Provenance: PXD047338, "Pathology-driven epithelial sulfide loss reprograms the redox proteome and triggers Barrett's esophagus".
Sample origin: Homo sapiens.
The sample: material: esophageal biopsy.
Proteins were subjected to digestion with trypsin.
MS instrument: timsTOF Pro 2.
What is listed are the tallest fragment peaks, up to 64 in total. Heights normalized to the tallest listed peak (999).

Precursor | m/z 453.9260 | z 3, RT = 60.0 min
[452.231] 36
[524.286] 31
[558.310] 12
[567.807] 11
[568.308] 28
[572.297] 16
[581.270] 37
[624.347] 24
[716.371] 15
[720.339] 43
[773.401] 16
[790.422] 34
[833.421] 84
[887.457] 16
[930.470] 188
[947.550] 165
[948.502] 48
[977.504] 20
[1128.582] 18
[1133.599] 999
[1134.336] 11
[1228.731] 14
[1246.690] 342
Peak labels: y4+ 452.231 | y5+ +E 581.270 | y10+ 1133.599 | y11+ +L 1246.690 | y6-NH3+ 720.339 | y7-NH3+ 833.421 | y8-NH3+ 930.470 | y10-H2O++ 558.310 | b9-H2O+ 947.550 | internal PLREGY 716.371
Peptide call: LLSVPLREGYGR
Posterior probability: 85%
PTMs: none
Molecular formula: C61H102N18O17
Monoisotopic mass: 1358.7670 Da
Intensity explained: 87%
Cleavages seen: 4 of 11
Source protein: Apoptosis-associated speck-like protein containing a CARD (PYCARD, Q9ULZ3)
Protein positions: 27-38